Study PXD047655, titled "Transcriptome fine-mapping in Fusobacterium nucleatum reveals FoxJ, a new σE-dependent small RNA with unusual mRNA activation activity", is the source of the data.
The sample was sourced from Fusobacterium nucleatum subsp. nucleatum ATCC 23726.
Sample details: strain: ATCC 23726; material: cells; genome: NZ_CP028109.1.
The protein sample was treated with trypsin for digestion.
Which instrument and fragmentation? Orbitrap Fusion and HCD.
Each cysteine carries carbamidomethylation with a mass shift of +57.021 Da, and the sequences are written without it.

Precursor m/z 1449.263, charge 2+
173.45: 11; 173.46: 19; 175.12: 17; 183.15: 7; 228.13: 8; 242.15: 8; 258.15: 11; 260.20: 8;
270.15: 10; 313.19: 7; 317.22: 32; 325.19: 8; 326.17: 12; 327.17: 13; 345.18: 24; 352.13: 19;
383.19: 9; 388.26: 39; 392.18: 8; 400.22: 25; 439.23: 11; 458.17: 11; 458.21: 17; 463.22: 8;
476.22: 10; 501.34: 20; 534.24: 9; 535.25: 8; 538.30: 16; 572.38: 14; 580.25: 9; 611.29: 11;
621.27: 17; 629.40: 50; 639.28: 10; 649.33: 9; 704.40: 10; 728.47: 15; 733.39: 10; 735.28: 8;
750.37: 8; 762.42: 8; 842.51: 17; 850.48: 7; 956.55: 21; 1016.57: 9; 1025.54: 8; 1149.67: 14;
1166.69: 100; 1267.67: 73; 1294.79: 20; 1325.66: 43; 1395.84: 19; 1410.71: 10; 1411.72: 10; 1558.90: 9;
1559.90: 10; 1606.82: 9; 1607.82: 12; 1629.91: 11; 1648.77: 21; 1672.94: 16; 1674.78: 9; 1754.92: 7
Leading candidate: SSIGMYLDTSGINYTKPINNVGALAGLK, probability 0.99
Formula: C128H209N33O41S; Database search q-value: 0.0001; Protein: Autotransporter beta-domain protein (HMPREF0397_1283, D5RDJ8); Stretches of unproven order: S1-G4, L7-I12, P17-I18, L27-K28
Peak identities:
m/z 1166.69: y_12
m/z 629.40: y_7
m/z 388.26: y_4
m/z 317.22: y_3
m/z 345.18: b_4
m/z 956.55: y_10
m/z 1294.79: y_13
m/z 501.34: y_5
m/z 352.13: int GMY
m/z 1395.84: y_14
m/z 621.27: b_6-18
m/z 842.51: y_9
m/z 458.21: b_5-18
m/z 1672.94: y_16
m/z 538.30: int PINNV
m/z 728.47: y_8
m/z 1149.67: y_12-17
m/z 572.38: y_6
m/z 327.17: b_4-18
m/z 611.29: a_6
m/z 439.23: int PINN
m/z 258.15: int SIG
m/z 270.15: b_3-18
m/z 639.28: b_6
m/z 476.22: b_5
m/z 1559.90: y_15 isotope
m/z 1558.90: y_15
m/z 392.18: int YLD
m/z 260.20: y_2
m/z 228.13: int IN
m/z 242.15: int GAL
m/z 325.19: int PIN
m/z 313.19: int GALA